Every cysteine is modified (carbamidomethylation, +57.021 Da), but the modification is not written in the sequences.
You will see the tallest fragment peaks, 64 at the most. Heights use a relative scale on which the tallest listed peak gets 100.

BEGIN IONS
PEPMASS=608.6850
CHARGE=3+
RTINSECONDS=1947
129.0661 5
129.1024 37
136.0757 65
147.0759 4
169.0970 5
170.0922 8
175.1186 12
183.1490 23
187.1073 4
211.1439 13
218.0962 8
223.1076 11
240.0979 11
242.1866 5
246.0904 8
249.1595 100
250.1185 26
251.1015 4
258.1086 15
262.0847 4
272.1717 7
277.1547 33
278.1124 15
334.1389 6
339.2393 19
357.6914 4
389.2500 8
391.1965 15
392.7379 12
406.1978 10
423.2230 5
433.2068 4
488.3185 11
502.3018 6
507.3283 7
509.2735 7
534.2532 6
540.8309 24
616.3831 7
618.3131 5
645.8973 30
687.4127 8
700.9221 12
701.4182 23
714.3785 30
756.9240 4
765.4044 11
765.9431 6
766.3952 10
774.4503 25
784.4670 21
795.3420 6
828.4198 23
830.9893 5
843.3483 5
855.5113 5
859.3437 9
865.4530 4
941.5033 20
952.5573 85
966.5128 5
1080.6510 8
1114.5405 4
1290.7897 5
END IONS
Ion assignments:
y1 +R	175.1186
y3 +TI	389.2500
y4 +V	488.3185
y5 +Q	616.3831
y6 +A	687.4127
y7 +P	784.4670
y7²⁺	392.7379
y8 +A	855.5113
y9 +P	952.5573
y10 +K	1080.6510
y10²⁺	540.8309
y12 +PI	1290.7897
y12²⁺	645.8973
y14²⁺ +EQ	774.4503
y15²⁺ +I	830.9893
b2 +YI	277.1547
b3 +E	406.1978
b4 +Q	534.2532
y13-H2O²⁺	700.9221
y13-NH3²⁺	701.4182
y14-NH3²⁺	765.9431
a2	249.1595
int(PA)	169.0970
int(PI-CO)	183.1490
int(PI)	211.1439
int(EQ-H2O)	240.0979
int(IK)	242.1866
int(EQ)	258.1086
int(PIK)	339.2393
int(PIKPA)	507.3283
Y immonium	136.0757
Proposed peptides:
#1 YIEQPIKPAPAQVTIR (very high)
Elemental formula: C84H138N22O23
Calculated mass: 1823.0305 Da
Intensity explained: 66%
Bond coverage: 13 of 15
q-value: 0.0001
Protein match: non-specific serine/threonine protein kinase (PSYICH_LOCUS4557, A0A9P0CR31)

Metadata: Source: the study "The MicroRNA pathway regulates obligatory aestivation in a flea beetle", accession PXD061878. This sample is of Psylliodes chrysocephalus origin. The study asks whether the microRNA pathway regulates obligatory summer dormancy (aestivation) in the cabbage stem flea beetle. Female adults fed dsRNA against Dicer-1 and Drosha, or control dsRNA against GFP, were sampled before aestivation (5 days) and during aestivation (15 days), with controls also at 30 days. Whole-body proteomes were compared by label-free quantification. Recorded for this sample: material: whole body, adult females (pool of 4). Cleaved with trypsin. The instrument was Q Exactive, and the fragmentation method was HCD.